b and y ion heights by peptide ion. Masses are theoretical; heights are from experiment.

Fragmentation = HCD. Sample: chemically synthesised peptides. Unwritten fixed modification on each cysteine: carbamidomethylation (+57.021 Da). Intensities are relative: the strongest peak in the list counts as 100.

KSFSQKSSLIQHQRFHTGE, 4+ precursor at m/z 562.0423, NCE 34
1139.534 : 8 = y9
1011.476 : 19 = y8
941.980 : 14 = y16²⁺
898.464 : 5 = y15²⁺
874.417 : 16 = y7
834.434 : 27 = y14²⁺
828.452 : 3 = b14²⁺
770.387 : 100 = y13²⁺
746.358 : 16 = y6
726.871 : 51 = y12²⁺
706.356 : 81 = y18³⁺
683.355 : 24 = y11²⁺
677.345 : 22 = y17³⁺
647.346 : 14 = b16³⁺
628.322 : 27 = y16³⁺
626.813 : 35 = y10²⁺
601.660 : 3 = b15³⁺
599.311 : 5 = y15³⁺
590.257 : 5 = y5
578.293 : 22 = b5
570.271 : 16 = y9²⁺
556.625 : 14 = y14³⁺
552.637 : 5 = b14³⁺
513.927 : 5 = y13³⁺
506.241 : 27 = y8²⁺
450.235 : 14 = b4
443.188 : 19 = y4
437.712 : 5 = y7²⁺
397.214 : 11 = b7²⁺
363.203 : 8 = b3
306.130 : 30 = y3
216.134 : 8 = b2
205.082 : 32 = y2
148.060 : 65 = y1

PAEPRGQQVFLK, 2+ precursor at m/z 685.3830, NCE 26
1223.653 : 39 = b11
1110.569 : 58 = b10
1072.626 : 22 = y9
963.501 : 44 = b9
864.432 : 11 = b8
612.330 : 38 = b11²⁺
555.788 : 100 = b10²⁺
536.817 : 77 = y9²⁺
482.254 : 84 = b9²⁺
432.720 : 32 = b8²⁺
407.265 : 34 = y3
298.140 : 24 = b3
260.197 : 40 = y2
169.097 : 11 = b2
147.113 : 47 = y1

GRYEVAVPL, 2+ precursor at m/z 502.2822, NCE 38
775.410 : 15 = b7
676.341 : 56 = b6
605.304 : 14 = b5
506.236 : 13 = b4
229.155 : 100 = y2
214.130 : 4 = b2
132.102 : 2 = y1

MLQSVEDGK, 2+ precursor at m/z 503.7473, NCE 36
875.447 : 25 = y8
762.363 : 35 = y7
634.304 : 91 = y6
547.272 : 30 = y5
448.204 : 63 = y4
373.190 : 16 = b3
319.161 : 71 = y3
245.132 : 30 = b2
204.134 : 100 = y2
147.113 : 15 = y1

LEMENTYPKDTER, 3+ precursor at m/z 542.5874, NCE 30
1252.580 : 3 = y10
1123.538 : 7 = y9
1106.519 : 1 = b9
1009.495 : 7 = y8
908.447 : 17 = y7
756.835 : 39 = y12²⁺
745.384 : 73 = y6
692.314 : 100 = y11²⁺
648.331 : 3 = y5
626.794 : 26 = y10²⁺
562.273 : 20 = y9²⁺
553.763 : 4 = b9²⁺
520.236 : 6 = y4
505.251 : 4 = y8²⁺
454.727 : 6 = y7²⁺
405.209 : 11 = y3
373.196 : 9 = y6²⁺
243.134 : 34 = b2
175.119 : 7 = y1

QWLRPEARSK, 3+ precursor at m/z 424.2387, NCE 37
881.463 : 1 = b7
687.378 : 67 = y6
590.326 : 17 = y5
571.825 : 22 = y9²⁺
562.802 : 8 = b9²⁺
519.286 : 3 = b8²⁺
478.785 : 100 = y8²⁺
461.283 : 40 = y4
422.243 : 50 = y7²⁺
390.246 : 3 = y3
344.193 : 17 = y6²⁺
341.195 : 1 = b5²⁺
234.145 : 6 = y2
231.145 : 6 = y4²⁺
147.113 : 10 = y1